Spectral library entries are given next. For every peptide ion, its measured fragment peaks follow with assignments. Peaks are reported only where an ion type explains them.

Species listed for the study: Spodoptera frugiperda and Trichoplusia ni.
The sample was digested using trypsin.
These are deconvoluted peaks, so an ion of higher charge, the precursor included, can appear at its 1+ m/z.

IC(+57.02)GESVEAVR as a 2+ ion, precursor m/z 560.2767
133.043	126 "immonium C(cam)"
143.118	82 "internal-AV-CO"
158.093	48 "y1-NH3+"
171.113	91 "internal-AV"
175.119	264 "y1+"
218.059	101 "internal-C(+57.02)G"
246.127	79 "a2+"
274.123	126 "b2+"
345.225	155 "y3+"
347.102	119 "internal-C(+57.02)GE"
474.268	163 "y4+"
660.368	393 "y6+"
789.410	168 "y7+"
846.431	999 "y8+"
988.451	82 "y9-H2O+"
1006.461	427 "y9+"
Conf.: confident, 99%

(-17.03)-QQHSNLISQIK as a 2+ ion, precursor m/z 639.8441
110.072	999 "immonium H"
129.102	917 "y1-H2O+"
130.087	457 "y1-NH3+"
147.113	682 "y1+"
216.099	236 "internal-SQ"
228.135	313 "internal-NL"
260.197	316 "y2+"
315.166	110 "internal-SNL"
341.218	149 "internal-NLI"
349.161	188 "a3+"
377.157	363 "b3+"
464.189	181 "b4+"
475.288	361 "y4+"
560.219	197 "b5-H2O+"
578.231	407 "b5+"
588.375	117 "y5+"
663.319	132 "a6+"
691.315	781 "b6+"
776.403	111 "a7+"
804.399	340 "b7+"
873.420	163 "b8-H2O+"
891.433	110 "b8+"
902.533	245 "y8+"
1001.481	148 "b9-H2O+"
1021.579	123 "y9-H2O+"
1039.593	165 "y9+"
Conf.: confident, 99%

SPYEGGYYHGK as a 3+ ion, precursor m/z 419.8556
110.072	315 "immonium H"
129.102	133 "y1-H2O+"
130.086	55 "y1-NH3+"
136.076	999 "immonium Y"
147.113	76 "y1+"
157.097	218 "a2+"
185.092	108 "b2+"
195.088	72 "internal-HG"
204.134	114 "y2+"
233.128	130 "internal-PY-CO"
261.123	44 "internal-PY"
265.118	171 "internal-YE-CO"
293.113	45 "internal-YE"
301.129	90 "internal-YH"
341.193	158 "y3+"
504.261	82 "y4+"
667.320	41 "y5+"
724.340	52 "y6+"
781.363	132 "y7+"
892.394	96 "y8-H2O+"
910.405	53 "y8+"
1170.526	50 "y10+"
Conf.: confident, 99%

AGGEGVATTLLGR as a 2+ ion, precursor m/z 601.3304
129.066	131 "b2+"
143.118	137 "internal-VA-CO"
171.113	88 "internal-VA"
175.119	171 "y1+"
186.087	228 "b3+"
187.072	309 "internal-GE"
215.139	72 "internal-TL"
232.141	138 "y2+"
244.093	252 "internal-GGE"
287.136	77 "a4+"
301.115	71 "internal-GGEG"
315.130	73 "b4+"
345.224	104 "y3+"
458.309	76 "y4+"
559.356	152 "y5+"
660.404	359 "y6+"
713.429	93 "y7-H2O+"
731.441	999 "y7+"
830.510	155 "y8+"
887.530	486 "y9+"
Conf.: confident, 99%

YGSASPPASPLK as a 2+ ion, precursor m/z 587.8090
129.102	119 "y1-H2O+"
130.086	85 "y1-NH3+"
131.082	51 "internal-SA-CO"
136.076	967 "immonium Y"
141.066	51 "internal-SA-H2O"
147.113	193 "y1+"
157.097	93 "internal-SP-CO"
159.076	96 "internal-SA"
183.149	54 "internal-PL-CO"
185.092	79 "internal-SP"
193.097	110 "a2+"
211.144	58 "internal-PL"
221.092	352 "b2+"
256.128	50 "internal-ASP"
260.197	62 "y2+"
266.150	53 "internal-PPA"
290.114	228 "b3-H2O+"
308.124	190 "b3+"
353.182	191 "internal-ASPP"
357.249	426 "y3+"
444.282	202 "y4+"
515.319	87 "y5+"
563.319	49 "internal-PPASPL"
612.371	299 "y6+"
691.413	110 "y7-H2O+"
709.424	999 "y7+"
778.446	52 "y8-H2O+"
796.455	267 "y8+"
867.493	73 "y9+"
954.525	69 "y10+"
1011.546	109 "y11+"
Conf.: confident, 99%